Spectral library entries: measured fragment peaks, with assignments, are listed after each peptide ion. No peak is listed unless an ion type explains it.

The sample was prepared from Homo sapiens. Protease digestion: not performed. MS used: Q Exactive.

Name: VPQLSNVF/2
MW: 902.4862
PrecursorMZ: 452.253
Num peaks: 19
166.09 93 y1
169.13 5 a2
197.13 4 b2
265.15 5 y2
307.18 3 b3-H2O
315.17 4 internal LSN
325.18 14 b3
339.20 27 internal PQL
426.23 6 internal PQLS
438.27 22 b4
507.29 7 b5-H2O
525.30 9 b5
540.28 12 internal PQLSN
611.35 20 a6
621.34 40 b6-H2O
639.35 100 b6
710.42 13 a7
721.39 6 b7-NH3
738.42 11 b7
Chance of being right: 0.99

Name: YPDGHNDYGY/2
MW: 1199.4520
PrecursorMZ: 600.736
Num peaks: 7
136.08 100 immonium Y
182.08 38 y1
239.10 19 y2
261.13 6 b2
400.15 17 b7^2
799.30 28 b7
1037.40 13 y9
Chance of being right: 0.99

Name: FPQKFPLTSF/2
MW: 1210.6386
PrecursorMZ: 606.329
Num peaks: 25
166.09 49 y1
217.13 20 a2
253.12 60 y2
294.18 6 internal PLT-H2O
312.19 6 internal PLT
354.17 11 y3
354.21 12 internal PQK
373.19 6 b3
483.27 7 b4-H2O
501.28 40 b4
514.78 8 b9-H2O^2
546.29 7 y5-H2O
564.30 32 y5
630.34 21 b5-H2O
648.35 25 b5
830.49 17 a7
839.47 21 y7
858.49 22 b7
931.54 6 a8
941.53 9 b8-H2O
950.51 11 y8-NH3
959.54 21 b8
967.52 15 y8
1046.55 23 b9
1064.57 100 y9
Chance of being right: 0.99

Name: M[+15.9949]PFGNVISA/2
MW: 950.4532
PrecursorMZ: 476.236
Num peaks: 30
159.08 6 y2-H2O
177.09 50 y2
181.10 2 b2-CH4SO
217.10 2 a2
245.10 4 b2
271.14 2 internal GNV
272.16 1 y3-H2O
319.14 3 internal FGN
328.17 1 b3-CH4SO
374.15 4 b3-H2O
392.16 5 b3
416.19 8 internal PFGN
418.21 4 internal FGNV
449.19 3 b4
499.23 7 b5-CH4SO
515.26 9 internal PFGNV
545.22 4 b5-H2O
546.21 3 b5-NH3
563.23 39 b5
598.30 30 b6-CH4SO
628.34 2 internal PFGNVI
634.30 25 a6
644.29 7 b6-H2O
645.27 16 b6-NH3
662.30 100 b6
711.38 10 b7-CH4SO
747.38 2 a7
757.37 2 b7-H2O
775.38 9 b7
844.40 1 b8-H2O
Chance of being right: 0.99

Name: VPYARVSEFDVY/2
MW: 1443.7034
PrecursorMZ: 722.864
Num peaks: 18
120.08 9 immonium F
136.08 14 immonium Y
169.13 5 a2
182.08 9 y1
187.11 2 internal VS
197.13 5 b2
215.10 3 internal DV
217.08 2 internal SE
261.12 2 internal PY
281.15 4 y2
360.19 2 b3
582.79 14 b10^2
902.48 6 b8
1049.54 4 b9
1164.57 100 b10
1248.59 6 y10
1263.63 7 b11
1345.63 6 y11
Chance of being right: 0.99

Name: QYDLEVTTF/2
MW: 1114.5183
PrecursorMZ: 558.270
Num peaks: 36
136.08 23 immonium Y
166.09 100 y1
175.11 11 internal TT-CO
183.11 8 internal VT-H2O
185.09 17 internal TT-H2O
201.12 13 internal VT
203.10 21 internal TT
243.13 15 internal LE
249.12 16 y2-H2O
264.13 11 a2
267.13 76 y2
274.12 6 b2-H2O
275.10 13 b2-NH3
279.10 5 internal YD
292.13 7 b2
342.20 4 internal LEV
350.17 4 y3-H2O
358.16 28 internal DLE
368.18 3 y3
389.15 13 b3-H2O
390.13 20 b3-NH3
392.18 8 internal YDL
407.15 18 b3
457.23 24 internal DLEV
492.25 5 a4
502.23 15 b4-H2O
503.21 25 b4-NH3
520.24 14 b4
521.23 13 internal YDLE
631.27 68 b5-H2O
649.28 53 b5
720.36 4 a6
730.34 26 b6-H2O
748.35 11 b6
831.39 14 b7-H2O
849.40 3 b7
Chance of being right: 0.99